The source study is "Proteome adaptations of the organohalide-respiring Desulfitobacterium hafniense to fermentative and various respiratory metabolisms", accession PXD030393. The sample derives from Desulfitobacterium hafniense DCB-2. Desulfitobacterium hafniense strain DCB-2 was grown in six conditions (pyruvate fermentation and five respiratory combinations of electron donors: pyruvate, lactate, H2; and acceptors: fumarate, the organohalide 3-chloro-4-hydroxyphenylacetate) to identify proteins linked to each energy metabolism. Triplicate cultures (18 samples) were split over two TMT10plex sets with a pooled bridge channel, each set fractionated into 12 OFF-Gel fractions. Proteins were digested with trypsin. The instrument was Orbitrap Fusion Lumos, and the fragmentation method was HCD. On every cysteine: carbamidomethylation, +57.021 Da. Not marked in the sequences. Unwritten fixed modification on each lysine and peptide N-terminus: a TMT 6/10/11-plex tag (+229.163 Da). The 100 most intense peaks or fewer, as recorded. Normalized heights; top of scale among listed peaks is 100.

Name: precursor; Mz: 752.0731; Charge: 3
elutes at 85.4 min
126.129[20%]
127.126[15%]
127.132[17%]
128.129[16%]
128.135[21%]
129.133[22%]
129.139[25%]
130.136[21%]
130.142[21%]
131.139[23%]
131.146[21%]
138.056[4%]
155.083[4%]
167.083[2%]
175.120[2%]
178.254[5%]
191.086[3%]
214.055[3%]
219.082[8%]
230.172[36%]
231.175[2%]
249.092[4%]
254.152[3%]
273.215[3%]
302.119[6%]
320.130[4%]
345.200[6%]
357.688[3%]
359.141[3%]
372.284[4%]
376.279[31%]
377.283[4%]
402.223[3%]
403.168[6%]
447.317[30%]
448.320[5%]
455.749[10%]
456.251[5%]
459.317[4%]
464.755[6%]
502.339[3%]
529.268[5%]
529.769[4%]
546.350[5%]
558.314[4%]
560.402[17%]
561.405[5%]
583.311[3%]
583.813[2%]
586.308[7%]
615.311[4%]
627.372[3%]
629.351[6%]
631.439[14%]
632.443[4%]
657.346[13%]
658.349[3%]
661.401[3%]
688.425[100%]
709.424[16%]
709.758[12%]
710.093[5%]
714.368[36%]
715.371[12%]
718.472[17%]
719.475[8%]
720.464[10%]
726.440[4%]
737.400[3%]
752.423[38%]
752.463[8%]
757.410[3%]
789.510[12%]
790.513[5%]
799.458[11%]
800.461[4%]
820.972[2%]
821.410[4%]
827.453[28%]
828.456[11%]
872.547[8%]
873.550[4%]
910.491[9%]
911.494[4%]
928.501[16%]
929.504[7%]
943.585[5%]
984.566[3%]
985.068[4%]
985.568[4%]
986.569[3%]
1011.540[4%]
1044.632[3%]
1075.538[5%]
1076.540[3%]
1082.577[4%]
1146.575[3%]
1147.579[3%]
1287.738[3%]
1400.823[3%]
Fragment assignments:
376.28 → y1 +K
447.32 → y2 +A
560.40 → y3 +L
631.44 → y4 +A
718.47 → y5 +S
789.51 → y6 +A
345.20 → b1 +D
402.22 → b2 +G
586.31 → b4 +PS
657.35 → b5 +A
714.37 → b6 +G
827.45 → b7 +I
928.50 → b8 +T
1075.54 → b9 +M[+15.9949]
1146.58 → b10 +A
872.55 → y7-CH4SO
943.59 → y8-CH4SO
1044.63 → y9-CH4SO
910.49 → b8-H2O
1011.54 → b9-CH4SO
1082.58 → b10-CH4SO
558.31 → a4
629.35 → a5
799.46 → a7
302.12 → internal-TM[+15.9949]A-H2O
320.13 → internal-TM[+15.9949]A
230.17 → cleaved tag
126.13 → tag reporter
127.13 → tag reporter
127.13 → tag reporter
128.13 → tag reporter
128.14 → tag reporter
129.13 → tag reporter
129.14 → tag reporter
130.14 → tag reporter
130.14 → tag reporter
131.14 → tag reporter
131.15 → tag reporter
231.18 → cleaved tag isotope
377.28 → y1 isotope
448.32 → y2 isotope
561.41 → y3 isotope
632.44 → y4 isotope
658.35 → b5 isotope
715.37 → b6 isotope
719.48 → y5 isotope
790.51 → y6 isotope
800.46 → a7 isotope
828.46 → b7 isotope
873.55 → y7-CH4SO isotope
911.49 → b8-H2O isotope
929.50 → b8 isotope
1076.54 → b9 isotope
1147.58 → b10 isotope
First choice: DGPSAGITM[+15.9949]ATAM[+15.9949]ASALAK 99%
Mods: oxidation on M9 and oxidation on M13
Monoisotopic mass: 2253.1751 Da
Error: +9.9 ppm
Matched intensity: 65%
Backbone bonds with an ion: 15 of 18
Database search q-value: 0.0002
Protein match: Lon protease (lon, B8FVH1)